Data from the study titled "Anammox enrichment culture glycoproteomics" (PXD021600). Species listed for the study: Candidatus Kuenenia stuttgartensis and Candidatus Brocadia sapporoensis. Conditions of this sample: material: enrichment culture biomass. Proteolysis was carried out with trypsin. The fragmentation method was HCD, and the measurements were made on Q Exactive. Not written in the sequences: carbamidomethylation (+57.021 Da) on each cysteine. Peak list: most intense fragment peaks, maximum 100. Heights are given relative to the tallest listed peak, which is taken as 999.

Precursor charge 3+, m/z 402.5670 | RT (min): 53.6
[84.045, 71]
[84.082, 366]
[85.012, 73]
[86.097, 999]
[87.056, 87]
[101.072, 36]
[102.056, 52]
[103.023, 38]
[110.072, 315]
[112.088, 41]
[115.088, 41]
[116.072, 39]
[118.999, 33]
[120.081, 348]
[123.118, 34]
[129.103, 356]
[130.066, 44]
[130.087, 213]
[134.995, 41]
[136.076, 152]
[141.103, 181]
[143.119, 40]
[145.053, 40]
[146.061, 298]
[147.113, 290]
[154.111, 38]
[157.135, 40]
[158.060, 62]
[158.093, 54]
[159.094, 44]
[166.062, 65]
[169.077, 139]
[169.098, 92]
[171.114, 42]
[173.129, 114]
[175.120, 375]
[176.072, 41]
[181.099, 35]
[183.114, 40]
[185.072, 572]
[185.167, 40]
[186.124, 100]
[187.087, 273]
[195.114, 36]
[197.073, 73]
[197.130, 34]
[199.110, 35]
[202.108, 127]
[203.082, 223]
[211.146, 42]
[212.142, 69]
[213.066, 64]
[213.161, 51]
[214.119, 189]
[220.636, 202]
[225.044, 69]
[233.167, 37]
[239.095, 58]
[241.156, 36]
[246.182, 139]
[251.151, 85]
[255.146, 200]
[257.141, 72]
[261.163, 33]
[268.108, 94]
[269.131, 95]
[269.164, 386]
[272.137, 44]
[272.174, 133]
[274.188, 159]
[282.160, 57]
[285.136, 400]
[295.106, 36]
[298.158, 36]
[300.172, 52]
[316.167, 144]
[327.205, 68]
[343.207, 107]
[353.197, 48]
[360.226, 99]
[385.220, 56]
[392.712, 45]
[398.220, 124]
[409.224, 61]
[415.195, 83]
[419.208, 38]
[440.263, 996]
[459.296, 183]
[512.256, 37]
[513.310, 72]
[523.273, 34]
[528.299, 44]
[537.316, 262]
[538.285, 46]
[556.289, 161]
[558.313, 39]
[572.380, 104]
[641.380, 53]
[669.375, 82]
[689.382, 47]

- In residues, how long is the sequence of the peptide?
  Its length is 11 residues.

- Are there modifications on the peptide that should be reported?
  Negative.

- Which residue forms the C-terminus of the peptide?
  Arginine [R].

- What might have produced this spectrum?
  FHLTGIPPAPR
Confidence: confident, 99%
Alternative assignments: n/a

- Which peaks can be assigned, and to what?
  y1 = 175.12 | y2 = 272.17 | y3 = 343.21 | y4 = 440.26 | y4++ = 220.64 | y5 = 537.32 | y5++ = 269.16 | b2 = 285.14 | b3 = 398.22 | b5 = 556.29 | b6 = 669.38 | y1-NH3 = 158.09 | y2-NH3 = 255.15 | b5-H2O = 538.29 | a2 = 257.14 | a6 = 641.38 | int PA-CO = 141.10 | int GI-CO = 143.12 | int PA = 169.10 | int GI = 171.11 | int PP = 195.11 | int IP = 211.15 | int HL = 251.15 | int HLTG = 409.22 | imm L/I = 86.10 | imm H = 110.07 | imm R-NH3 = 112.09 | imm F = 120.08